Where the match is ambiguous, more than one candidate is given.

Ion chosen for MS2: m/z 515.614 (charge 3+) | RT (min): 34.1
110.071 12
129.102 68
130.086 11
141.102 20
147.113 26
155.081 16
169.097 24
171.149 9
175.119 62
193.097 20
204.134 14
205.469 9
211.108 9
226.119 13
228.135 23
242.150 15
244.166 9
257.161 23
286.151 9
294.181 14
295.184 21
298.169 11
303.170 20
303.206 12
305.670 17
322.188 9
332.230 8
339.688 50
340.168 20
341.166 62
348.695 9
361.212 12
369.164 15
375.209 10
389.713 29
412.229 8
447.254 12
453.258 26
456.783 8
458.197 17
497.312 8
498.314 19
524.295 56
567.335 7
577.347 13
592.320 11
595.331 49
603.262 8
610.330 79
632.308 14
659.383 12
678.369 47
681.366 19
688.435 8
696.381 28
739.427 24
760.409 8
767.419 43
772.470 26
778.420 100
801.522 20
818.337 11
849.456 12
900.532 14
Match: RGAPAAATAPAPTAH(cam)K, probability 75%
Fragment matches: 147.113 -> y1 +K, 412.229 -> y3 +AH(cam), 610.330 -> y5 +PT, 305.670 -> y5++, 681.366 -> y6 +A, 778.420 -> y7 +P, 389.713 -> y7++, 849.456 -> y8 +A, 453.258 -> b5, 524.295 -> b6 +A, 595.331 -> b7 +A, 298.169 -> b7++, 696.381 -> b8 +T, 348.695 -> b8++, 767.419 -> b9 +A, 129.102 -> y1-H2O, 130.086 -> y1-NH3, 592.320 -> y5-H2O, 760.409 -> y7-H2O, 678.369 -> b8-H2O, 339.688 -> b8-H2O++, 375.209 -> b9-H2O++, 567.335 -> a7, 141.102 -> int. AP-CO, 169.097 -> int. AP, 226.119 -> int. GAP, 110.071 -> imm H

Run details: Sample: Homo sapiens. Conditions of this sample: material: anti-Flag immunoprecipitate from whole-cell lysate; extract: Flag affinity pull-down, SDS-PAGE gel bands. Cleaved with trypsin. Data were collected with HCD fragmentation on Q Exactive HF.